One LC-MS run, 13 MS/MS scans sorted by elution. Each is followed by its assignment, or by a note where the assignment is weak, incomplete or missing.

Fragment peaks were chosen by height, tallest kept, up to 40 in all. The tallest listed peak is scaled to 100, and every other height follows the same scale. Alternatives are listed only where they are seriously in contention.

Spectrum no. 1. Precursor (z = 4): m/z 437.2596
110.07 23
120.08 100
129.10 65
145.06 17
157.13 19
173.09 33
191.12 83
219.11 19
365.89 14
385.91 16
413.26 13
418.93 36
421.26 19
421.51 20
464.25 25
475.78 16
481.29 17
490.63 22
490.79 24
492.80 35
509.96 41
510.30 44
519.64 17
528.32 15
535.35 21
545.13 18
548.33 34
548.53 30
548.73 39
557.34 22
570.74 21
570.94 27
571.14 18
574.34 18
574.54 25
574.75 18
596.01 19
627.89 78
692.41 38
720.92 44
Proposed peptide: SKRRSQLKQAVAKM[+15.9949]V (confidence 0.60)
Marked peaks: 492.80 = b8^2; 548.33 = b9-NH3^2; 464.25 = y4; 421.51 = parent-CH4SO^4 13C; 421.26 = parent-CH4SO^4

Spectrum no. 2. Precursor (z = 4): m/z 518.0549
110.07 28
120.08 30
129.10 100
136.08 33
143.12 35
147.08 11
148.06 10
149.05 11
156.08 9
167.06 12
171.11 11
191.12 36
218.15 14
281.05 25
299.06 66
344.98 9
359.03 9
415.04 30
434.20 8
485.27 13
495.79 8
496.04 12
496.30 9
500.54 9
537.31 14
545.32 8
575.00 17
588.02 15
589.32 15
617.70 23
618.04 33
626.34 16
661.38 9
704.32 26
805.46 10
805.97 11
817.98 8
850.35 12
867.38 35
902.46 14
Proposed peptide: AFKLAQESGRKKVTAVHKA (confidence 0.60)
Marked peaks: 191.12 = a2; 618.04 = y17^3 13C; 120.08 = Imm-F; 110.07 = Imm-H; 617.70 = y17^3; 575.00 = y16^3; 537.31 = y15^3; 218.15 = y2; 805.97 = y15^2 13C; 805.46 = y15^2

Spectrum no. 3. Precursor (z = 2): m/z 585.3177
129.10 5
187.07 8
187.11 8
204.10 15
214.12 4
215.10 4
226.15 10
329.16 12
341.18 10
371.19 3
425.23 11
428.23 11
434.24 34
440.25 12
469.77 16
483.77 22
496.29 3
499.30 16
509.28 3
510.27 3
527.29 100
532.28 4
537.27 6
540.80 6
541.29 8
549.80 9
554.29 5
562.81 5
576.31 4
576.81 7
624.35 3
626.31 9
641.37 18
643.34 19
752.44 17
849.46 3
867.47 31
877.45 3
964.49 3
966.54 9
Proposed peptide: RGDVVPKDVNA (confidence 0.99)
Mods: none | Error: +0.7 ppm | Cleavages seen: 8 of 10 | Stretches of unproven order: R1-D3
Marked peaks: 527.29 = b5; 434.24 = b8^2; 867.47 = b8; 483.77 = b9^2; 643.34 = y6; 752.44 = b7; 499.30 = a5; 204.10 = y2; 329.16 = b3; 440.25 = internal VPKD; 428.23 = b4; 425.23 = b8-H2O^2; 226.15 = internal PK; 341.18 = internal PKD; 966.54 = b9; 626.31 = y6-NH3; 187.07 = y2-NH3; 187.11 = internal DV-CO; 576.81 = parent-NH3^2; 540.80 = b10^2; 554.29 = internal PKDVN; 532.28 = b10-NH3^2; 576.31 = parent-H2O^2; 215.10 = internal DV; 214.12 = internal VN; 510.27 = b5-NH3; 849.46 = b8-H2O; 371.19 = internal GDVV; 509.28 = b5-H2O; 624.35 = b6

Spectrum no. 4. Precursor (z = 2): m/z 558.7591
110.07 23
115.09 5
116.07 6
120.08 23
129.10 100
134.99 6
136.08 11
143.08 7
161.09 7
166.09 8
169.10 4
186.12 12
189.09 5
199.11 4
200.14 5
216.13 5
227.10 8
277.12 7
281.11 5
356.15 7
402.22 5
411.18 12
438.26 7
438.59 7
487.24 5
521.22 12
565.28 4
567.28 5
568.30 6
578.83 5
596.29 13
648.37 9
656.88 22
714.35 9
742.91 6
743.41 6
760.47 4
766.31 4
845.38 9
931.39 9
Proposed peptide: GKSWHPEEF (confidence 0.90)
Mods: none | Error: +0.0 ppm | Cleavages seen: 3 of 8 | Stretches of unproven order: G1-K2, S3-H5, P6-E8
Marked peaks: 120.08 = Imm-F; 110.07 = Imm-H; 596.29 = b5; 521.22 = y4; 411.18 = internal SWH; 186.12 = b2; 931.39 = y7; 166.09 = y1; 277.12 = y2-H2O; 356.15 = internal PEE; 568.30 = a5; 169.10 = b2-NH3
Likely co-fragmented peptide: AAKMFSKAFD [z=2] - 143.08 = b2; 281.11 = y2; 402.22 = b4; 567.28 = y5; 714.35 = y6; 845.38 = y7

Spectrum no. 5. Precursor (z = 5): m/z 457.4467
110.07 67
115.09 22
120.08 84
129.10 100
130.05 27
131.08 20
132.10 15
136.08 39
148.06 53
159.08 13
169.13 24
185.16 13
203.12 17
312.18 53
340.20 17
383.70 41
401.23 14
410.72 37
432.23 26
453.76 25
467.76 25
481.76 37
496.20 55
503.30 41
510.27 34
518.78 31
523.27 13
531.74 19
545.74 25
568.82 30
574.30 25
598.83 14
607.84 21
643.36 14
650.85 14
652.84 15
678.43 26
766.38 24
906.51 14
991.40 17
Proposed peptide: AGKKEHDPVGQMVNNPKIHLA (confidence 0.90)
Mods: none | Error: +0.8 ppm | Cleavages seen: 8 of 20 | Stretches of unproven order: A1-D7, P8-V9, P16-I18, H19-A21
Marked peaks: 120.08 = b3-H2O^2; 110.07 = Imm-H; 383.70 = b7^2; 503.30 = y9^2; 481.76 = b9^2; 510.27 = b10^2; 568.82 = y10^2; 678.43 = y6; 574.30 = b11^2; 453.76 = y8^2; 766.38 = b7; 340.20 = y3; 652.84 = y12-NH3^2; 906.51 = y8

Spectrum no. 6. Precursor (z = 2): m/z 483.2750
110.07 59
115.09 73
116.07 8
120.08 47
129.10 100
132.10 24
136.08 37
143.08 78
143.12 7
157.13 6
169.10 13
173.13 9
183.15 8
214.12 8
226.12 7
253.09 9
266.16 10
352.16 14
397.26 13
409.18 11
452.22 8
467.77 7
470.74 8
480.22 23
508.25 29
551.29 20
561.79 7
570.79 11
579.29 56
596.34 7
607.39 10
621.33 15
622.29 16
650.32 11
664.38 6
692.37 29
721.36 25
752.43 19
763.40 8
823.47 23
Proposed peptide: AAAGVDHVIL (confidence 0.99)
Mods: none | Error: +1.3 ppm | Cleavages seen: 6 of 9 | Stretches of unproven order: G4-V5, D6-H7
Marked peaks: 143.08 = b2; 115.09 = a2; 110.07 = Imm-H; 721.36 = b8; 132.10 = y1; 823.47 = y8; 752.43 = y7; 622.29 = b7; 352.16 = internal VDH; 409.18 = internal GVDH; 214.12 = b3; 596.34 = y5

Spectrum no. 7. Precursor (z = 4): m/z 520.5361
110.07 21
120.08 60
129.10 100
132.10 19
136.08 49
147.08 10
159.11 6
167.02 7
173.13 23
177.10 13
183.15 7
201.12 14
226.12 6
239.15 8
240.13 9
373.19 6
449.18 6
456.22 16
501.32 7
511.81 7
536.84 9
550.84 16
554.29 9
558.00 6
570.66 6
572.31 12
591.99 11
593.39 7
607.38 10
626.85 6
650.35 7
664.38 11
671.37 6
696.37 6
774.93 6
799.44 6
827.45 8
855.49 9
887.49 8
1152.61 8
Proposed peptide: KAVGESVQKPLDYYRVNL (confidence 0.90)
Mods: none | Error: -0.4 ppm | Cleavages seen: 8 of 17 | Stretches of unproven order: K1-S6, P10-D12, R15-N17
Marked peaks: 136.08 = Imm-Y; 132.10 = y1; 572.31 = b6; 664.38 = y5; 554.29 = b6-H2O; 1152.61 = y9; 827.45 = y6; 501.32 = y4; 799.44 = b8; 696.37 = y11-NH3^2; 671.37 = b7; 626.85 = b12^2

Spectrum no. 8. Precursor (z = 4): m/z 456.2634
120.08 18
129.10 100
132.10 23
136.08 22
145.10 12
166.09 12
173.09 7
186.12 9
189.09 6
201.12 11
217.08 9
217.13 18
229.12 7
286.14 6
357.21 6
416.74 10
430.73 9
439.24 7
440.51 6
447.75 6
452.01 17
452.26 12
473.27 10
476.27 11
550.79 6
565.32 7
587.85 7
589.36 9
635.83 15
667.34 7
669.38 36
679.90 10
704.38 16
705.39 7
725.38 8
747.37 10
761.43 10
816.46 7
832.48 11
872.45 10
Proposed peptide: KTAYGKDLIKDLKSEL (confidence 0.99)
Mods: none | Error: -0.1 ppm | Cleavages seen: 9 of 15 | Stretches of unproven order: T2-A3, G5-L8, K13-E15
Marked peaks: 132.10 = y1; 136.08 = Imm-Y; 452.01 = parent-NH3^4; 704.38 = y6; 452.26 = parent-NH3^4 13C; 832.48 = y7; 476.27 = y4; 416.74 = y7^2; 747.37 = b7-NH3; 679.90 = y12^2; 761.43 = y13^2; 589.36 = y5; 430.73 = b8-NH3^2; 565.32 = y15^3; 439.24 = b8^2; 357.21 = internal KDL

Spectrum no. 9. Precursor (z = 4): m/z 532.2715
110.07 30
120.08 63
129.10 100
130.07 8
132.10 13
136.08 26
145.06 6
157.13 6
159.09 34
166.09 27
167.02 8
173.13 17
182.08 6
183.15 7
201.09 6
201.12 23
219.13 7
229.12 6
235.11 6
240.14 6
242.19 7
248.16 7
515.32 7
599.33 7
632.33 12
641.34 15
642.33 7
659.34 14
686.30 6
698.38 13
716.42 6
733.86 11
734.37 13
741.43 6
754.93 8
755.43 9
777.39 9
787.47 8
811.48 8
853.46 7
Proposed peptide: KSLTNDWEDHLAVKHFSV (confidence 0.60)
Marked peaks: 120.08 = Imm-F; 159.09 = Imm-W; 110.07 = Imm-H; 641.34 = y11^2; 659.34 = b6; 734.37 = y12^2; 632.33 = y11-H2O^2; 599.33 = y5-H2O; 716.42 = y6

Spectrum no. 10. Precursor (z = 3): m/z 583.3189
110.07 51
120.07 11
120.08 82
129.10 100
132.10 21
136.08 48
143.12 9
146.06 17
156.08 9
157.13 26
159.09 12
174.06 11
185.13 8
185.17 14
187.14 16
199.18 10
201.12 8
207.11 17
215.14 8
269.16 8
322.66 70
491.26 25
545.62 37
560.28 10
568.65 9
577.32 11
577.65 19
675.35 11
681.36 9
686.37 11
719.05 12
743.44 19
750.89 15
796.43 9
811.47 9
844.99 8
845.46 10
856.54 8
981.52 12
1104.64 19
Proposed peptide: RERSDTFINLREVL (confidence 0.90)
Mods: none | Error: -1.6 ppm | Cleavages seen: 6 of 13 | Stretches of unproven order: E2-D5, T6-F7, L10-V13
Marked peaks: 120.08 = Imm-F; 322.66 = b5^2; 132.10 = y1; 577.65 = parent-NH3^3; 743.44 = y6; 1104.64 = y9; 750.89 = b12-NH3^2; 577.32 = parent-H2O^3; 686.37 = b11-NH3^2; 560.28 = b9^2; 796.43 = y13^2; 856.54 = y7

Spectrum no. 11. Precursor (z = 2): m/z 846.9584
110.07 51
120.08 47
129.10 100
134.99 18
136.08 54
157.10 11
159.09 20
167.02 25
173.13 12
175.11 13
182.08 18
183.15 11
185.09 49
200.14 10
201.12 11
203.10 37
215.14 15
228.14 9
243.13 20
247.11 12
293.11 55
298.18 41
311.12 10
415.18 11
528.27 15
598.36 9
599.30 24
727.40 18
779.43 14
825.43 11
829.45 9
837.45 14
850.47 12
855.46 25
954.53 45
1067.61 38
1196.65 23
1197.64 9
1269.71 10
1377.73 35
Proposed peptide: TTIPSTELAKQVIEY (confidence 0.99)
Mods: none | Error: +2.4 ppm | Cleavages seen: 7 of 14 | Stretches of unproven order: P4-L8, K10-V12
Marked peaks: 293.11 = y2-H2O; 136.08 = Imm-Y; 185.09 = b2-H2O; 298.18 = b3-H2O; 203.10 = b2; 1377.73 = y12; 599.30 = internal PSTELA; 182.08 = y1; 528.27 = internal PSTEL; 779.43 = y6; 175.11 = a2; 850.47 = y7; 311.12 = y2; 1269.71 = b12

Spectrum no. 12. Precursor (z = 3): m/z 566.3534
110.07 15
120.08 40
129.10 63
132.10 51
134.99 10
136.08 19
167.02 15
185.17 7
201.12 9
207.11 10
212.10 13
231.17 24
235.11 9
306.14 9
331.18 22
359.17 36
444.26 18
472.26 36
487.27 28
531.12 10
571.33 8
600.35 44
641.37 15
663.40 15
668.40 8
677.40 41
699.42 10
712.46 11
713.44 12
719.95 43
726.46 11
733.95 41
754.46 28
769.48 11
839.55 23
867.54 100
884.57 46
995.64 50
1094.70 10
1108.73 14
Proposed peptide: LRNLGSLLKPGGFLVI (confidence 0.90)
Mods: none | Error: -0.9 ppm | Cleavages seen: 7 of 15 | Stretches of unproven order: L1-S6, P10-F13
Marked peaks: 867.54 = b8; 132.10 = y1; 995.64 = b9; 733.95 = b14^2; 677.40 = b13^2; 120.08 = Imm-F; 359.17 = internal PGGF; 472.26 = internal PGGFL; 754.46 = b7; 231.17 = y2; 839.55 = a8; 641.37 = b6; 212.10 = internal PGG; 726.46 = a7; 201.12 = internal SL; 668.40 = b13-H2O^2; 571.33 = internal PGGFLV

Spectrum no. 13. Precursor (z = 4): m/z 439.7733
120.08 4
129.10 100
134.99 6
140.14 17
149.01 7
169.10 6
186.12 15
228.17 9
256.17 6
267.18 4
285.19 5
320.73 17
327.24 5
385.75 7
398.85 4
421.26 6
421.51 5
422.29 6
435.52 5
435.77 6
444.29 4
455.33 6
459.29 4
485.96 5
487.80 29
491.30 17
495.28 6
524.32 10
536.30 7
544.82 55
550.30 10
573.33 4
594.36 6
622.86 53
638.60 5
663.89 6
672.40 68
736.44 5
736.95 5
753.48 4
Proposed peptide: GKVKVGVNGFGRIGRLV (confidence 0.99)
Mods: none | Error: +0.5 ppm | Cleavages seen: 10 of 16 | Stretches of unproven order: G1-K2, G11-I13, G14-V17
Marked peaks: 672.40 = y13^2; 544.82 = y10^2; 622.86 = y12^2; 487.80 = y9^2; 491.30 = y14^3; 186.12 = b2; 524.32 = y15^3; 228.17 = internal KV; 536.30 = y10-NH3^2; 385.75 = y7^2; 594.36 = y11^2; 455.33 = internal KVKV; 663.89 = y13-NH3^2; 256.17 = internal VGV; 435.77 = parent-NH3^4 13C; 169.10 = b2-NH3; 285.19 = b3; 435.52 = parent-NH3^4; 736.44 = y14^2; 327.24 = internal VKV; 120.08 = Imm-F; 459.29 = y8^2; 753.48 = y7-NH3; 444.29 = y4; 267.18 = b3-H2O

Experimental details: The study covers Escherichia coli and Homo sapiens. Sample details: strain: A549; material: cells. No protease step here; the peptides were measured undigested. Instrument and fragmentation method: Orbitrap Exploris 480, HCD.